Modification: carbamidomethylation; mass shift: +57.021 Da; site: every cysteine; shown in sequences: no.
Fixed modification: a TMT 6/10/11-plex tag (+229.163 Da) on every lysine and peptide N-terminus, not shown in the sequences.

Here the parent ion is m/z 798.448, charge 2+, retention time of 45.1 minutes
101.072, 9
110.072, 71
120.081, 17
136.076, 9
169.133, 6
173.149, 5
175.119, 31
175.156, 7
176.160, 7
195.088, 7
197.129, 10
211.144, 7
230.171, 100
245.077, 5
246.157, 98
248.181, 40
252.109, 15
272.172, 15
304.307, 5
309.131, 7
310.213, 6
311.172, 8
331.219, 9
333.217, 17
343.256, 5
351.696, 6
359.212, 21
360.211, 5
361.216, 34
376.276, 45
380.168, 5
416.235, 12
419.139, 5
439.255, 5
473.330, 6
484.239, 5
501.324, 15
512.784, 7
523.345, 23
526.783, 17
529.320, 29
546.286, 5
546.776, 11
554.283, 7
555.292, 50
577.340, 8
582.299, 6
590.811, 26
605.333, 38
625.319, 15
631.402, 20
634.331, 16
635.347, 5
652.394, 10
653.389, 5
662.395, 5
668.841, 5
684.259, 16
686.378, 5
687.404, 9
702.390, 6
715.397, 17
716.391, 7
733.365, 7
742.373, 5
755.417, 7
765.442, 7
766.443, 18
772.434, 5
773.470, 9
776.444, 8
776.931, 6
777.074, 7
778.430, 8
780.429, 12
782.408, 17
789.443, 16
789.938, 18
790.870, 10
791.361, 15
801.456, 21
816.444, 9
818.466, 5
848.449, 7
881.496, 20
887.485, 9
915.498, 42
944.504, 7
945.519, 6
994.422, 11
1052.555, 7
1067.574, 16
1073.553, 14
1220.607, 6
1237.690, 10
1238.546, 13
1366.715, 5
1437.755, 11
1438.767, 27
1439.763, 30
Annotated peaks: 376.28 (y1), 523.35 (y2), 652.39 (y3), 881.50 (y5), 1067.57 (y6), 1237.69 (y8), 359.21 (b1), 416.24 (b2), 529.32 (b3), 715.40 (b4), 816.44 (b5), 944.50 (b6), 1073.55 (b7), 1220.61 (b8), 331.22 (a1), 501.32 (a3), 687.40 (a4), 789.44 (parent-H2O++), 789.94 (parent-NH3++), 101.07 (imm. Q), 120.08 (imm. F), 230.17 (whole tag)
Call: EGLWTQEFK, probability 99%
PTMs: only the fixed ones | Bond coverage: 8 of 8 | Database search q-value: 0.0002 | Source protein: Pappalysin 2 (Pappa2, A0A0G2JU68) | Order not shown by the fragments: none

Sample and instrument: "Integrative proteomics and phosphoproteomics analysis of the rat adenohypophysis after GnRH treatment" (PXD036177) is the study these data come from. Sample: Rattus norvegicus. Sample details: material: adenohypophysis; multiplexed conditions: negative control and GnRH (gonadorelin) treated. Cleaved with trypsin. Acquisition: HCD on Q Exactive HF.